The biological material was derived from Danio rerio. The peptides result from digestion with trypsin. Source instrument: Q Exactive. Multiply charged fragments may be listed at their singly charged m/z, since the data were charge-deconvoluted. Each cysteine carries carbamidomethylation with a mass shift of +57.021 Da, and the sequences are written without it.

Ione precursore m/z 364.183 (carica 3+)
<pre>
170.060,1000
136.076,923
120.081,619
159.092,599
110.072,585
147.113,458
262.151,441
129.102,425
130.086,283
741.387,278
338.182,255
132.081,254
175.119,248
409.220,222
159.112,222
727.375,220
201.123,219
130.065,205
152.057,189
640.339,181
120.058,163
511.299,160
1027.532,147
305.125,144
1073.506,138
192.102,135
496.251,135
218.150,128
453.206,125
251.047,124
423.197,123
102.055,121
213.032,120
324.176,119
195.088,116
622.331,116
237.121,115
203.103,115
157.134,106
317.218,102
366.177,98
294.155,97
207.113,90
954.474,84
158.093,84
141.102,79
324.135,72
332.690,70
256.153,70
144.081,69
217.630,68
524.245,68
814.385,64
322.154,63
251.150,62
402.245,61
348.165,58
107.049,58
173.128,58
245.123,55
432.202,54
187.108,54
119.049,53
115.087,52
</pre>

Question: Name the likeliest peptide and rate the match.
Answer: WYTEGHVAK
Posterior probability: 0.99

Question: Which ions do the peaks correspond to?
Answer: 102.06 imm. E, 110.07 imm. H, 129.10 y1-H2O, 130.09 y1-NH3, 136.08 imm. Y, 147.11 y1, 159.09 imm. W, 159.11 y3++, 201.12 y2-NH3, 218.15 y2, 256.15 y5++, 294.16 GHV internal, 317.22 y3, 322.15 a2, 423.20 a3, 511.30 y5, 622.33 y6-H2O, 640.34 y6, 741.39 y7

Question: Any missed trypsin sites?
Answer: Zero.

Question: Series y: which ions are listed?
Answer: y1, y2, y3, y5, y6 and y7.

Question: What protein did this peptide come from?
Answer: eIF5-mimic protein 2-A (bzw1a, Q6PD83), residues 380 to 388.